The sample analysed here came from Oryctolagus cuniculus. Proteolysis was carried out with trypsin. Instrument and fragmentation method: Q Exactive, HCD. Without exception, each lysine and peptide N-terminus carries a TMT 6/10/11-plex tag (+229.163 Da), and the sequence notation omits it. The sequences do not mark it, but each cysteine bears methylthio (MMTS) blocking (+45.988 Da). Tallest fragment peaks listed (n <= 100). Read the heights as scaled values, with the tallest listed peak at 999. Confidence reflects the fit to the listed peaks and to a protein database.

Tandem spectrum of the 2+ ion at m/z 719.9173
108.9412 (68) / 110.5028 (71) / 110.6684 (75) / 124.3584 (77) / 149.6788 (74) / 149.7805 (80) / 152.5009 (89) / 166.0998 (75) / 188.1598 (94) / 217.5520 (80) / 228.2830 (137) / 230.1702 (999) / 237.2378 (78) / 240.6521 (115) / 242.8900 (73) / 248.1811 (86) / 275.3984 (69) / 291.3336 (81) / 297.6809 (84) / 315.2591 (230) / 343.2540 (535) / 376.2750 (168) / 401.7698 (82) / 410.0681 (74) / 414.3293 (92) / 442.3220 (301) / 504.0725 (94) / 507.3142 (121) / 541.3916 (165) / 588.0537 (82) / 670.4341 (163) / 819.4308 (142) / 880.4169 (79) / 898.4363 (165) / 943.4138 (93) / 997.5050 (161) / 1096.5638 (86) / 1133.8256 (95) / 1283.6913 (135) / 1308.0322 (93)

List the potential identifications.
LVVECIMK, confident, 99%

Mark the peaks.
376.2750  y(1)
507.3142  y(2)
898.4363  y(5)
997.5050  y(6)
1096.5638  y(7)
343.2540  b(1)
442.3220  b(2)
541.3916  b(3)
670.4341  b(4)
819.4308  b(5)
880.4169  y(5)-H2O
315.2591  a(1)
414.3293  a(2)
230.1702  tag ion

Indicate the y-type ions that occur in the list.
y1, y2, y5, y6 and y7.